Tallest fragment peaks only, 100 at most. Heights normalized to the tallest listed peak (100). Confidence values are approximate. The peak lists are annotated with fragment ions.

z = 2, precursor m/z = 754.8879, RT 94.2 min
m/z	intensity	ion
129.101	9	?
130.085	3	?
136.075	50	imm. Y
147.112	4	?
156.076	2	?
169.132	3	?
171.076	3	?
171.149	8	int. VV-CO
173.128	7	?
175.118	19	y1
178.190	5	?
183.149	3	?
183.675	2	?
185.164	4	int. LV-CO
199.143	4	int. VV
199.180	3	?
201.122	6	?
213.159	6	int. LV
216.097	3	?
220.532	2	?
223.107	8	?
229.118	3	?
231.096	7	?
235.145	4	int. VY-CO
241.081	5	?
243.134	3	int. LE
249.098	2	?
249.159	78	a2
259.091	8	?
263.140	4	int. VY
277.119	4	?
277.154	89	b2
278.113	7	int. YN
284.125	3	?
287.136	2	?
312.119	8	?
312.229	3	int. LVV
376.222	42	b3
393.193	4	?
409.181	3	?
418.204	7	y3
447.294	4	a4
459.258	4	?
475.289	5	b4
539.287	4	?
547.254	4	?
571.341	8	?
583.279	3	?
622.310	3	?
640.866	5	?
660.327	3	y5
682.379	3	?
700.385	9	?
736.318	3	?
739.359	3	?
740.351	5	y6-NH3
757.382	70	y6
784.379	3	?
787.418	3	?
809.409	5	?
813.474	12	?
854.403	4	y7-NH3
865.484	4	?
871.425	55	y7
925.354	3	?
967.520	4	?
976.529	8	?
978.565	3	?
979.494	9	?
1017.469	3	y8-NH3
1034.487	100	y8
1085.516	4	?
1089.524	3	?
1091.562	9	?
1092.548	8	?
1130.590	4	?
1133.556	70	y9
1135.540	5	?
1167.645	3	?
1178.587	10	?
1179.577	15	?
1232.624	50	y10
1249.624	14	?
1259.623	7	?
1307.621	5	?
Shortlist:
1. YLVVYNPLEQDR: 99%
Mass error: -3.9 ppm
Intensity explained: 70%
Cleavages seen: 8 of 11
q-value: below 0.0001
From protein: Alpha-mannosidase 2 (MAN2A1, Q16706)
Location: 649-660
Organism: Homo sapiens
Order taken from the database: Y1-L2, L8-E9, Q10-D11

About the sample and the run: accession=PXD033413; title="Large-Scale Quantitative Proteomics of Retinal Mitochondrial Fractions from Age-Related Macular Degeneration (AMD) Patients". organism=Homo sapiens. The proteins were cleaved with trypsin. Instrument for these spectra: Orbitrap Fusion Lumos.